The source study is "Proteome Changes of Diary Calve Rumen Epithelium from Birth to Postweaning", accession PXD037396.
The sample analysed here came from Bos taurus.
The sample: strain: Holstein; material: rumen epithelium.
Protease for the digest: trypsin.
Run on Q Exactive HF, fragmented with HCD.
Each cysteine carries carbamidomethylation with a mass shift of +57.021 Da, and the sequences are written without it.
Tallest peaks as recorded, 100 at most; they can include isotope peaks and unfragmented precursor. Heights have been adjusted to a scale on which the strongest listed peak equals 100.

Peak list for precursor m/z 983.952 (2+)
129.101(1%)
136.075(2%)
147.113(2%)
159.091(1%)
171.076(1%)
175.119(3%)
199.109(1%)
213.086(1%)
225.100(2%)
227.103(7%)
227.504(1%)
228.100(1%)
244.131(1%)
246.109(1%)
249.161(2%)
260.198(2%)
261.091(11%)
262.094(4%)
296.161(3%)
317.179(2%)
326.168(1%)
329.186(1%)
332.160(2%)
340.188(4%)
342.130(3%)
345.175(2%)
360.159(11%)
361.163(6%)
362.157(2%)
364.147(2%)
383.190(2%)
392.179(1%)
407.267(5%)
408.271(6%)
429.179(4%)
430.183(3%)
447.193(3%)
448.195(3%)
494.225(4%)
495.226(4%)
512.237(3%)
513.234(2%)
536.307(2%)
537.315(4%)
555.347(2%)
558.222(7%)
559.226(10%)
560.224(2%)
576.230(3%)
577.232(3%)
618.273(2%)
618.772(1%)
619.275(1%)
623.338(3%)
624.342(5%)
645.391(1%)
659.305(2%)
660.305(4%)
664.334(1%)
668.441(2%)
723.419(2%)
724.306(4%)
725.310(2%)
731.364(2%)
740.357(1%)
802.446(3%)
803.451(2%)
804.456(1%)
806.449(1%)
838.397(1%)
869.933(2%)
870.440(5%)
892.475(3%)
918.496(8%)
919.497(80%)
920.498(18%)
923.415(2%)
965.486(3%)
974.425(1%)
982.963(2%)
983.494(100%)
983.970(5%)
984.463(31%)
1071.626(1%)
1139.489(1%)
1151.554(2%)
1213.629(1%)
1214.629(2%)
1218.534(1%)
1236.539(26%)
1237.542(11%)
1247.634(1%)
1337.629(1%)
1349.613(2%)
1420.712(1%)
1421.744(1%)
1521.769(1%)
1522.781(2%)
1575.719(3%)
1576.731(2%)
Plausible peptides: {"IYDPEIPTDEVEDEFR": "fairly confident"}
Modified residues: none
Elemental formula: C87H127N19O33
Theoretical neutral mass: 1965.8844 Da
Intensity explained: 12%
Backbone bonds with an ion: 6 of 15
Species: Bos taurus
Neutral mass: 1965.889 Da
Residues whose order the peaks leave open: I1-D3, P4-E5, T8-D9, E10-F15
Fragment annotation:
- 136.075: imm Y
- 175.119: y1+
- 249.161: a2+
- 392.179: b3+
- 618.273: b5+
- 619.275: b5+ iso1
- 731.364: b6+
- 923.415: y7+
- 1139.489: y9+
- 1218.534: y10-H2O+
- 1236.539: y10+
- 1237.542: y10+ iso1
- 1349.613: y11+
- 1575.719: y13+
- 1576.731: y13+ iso1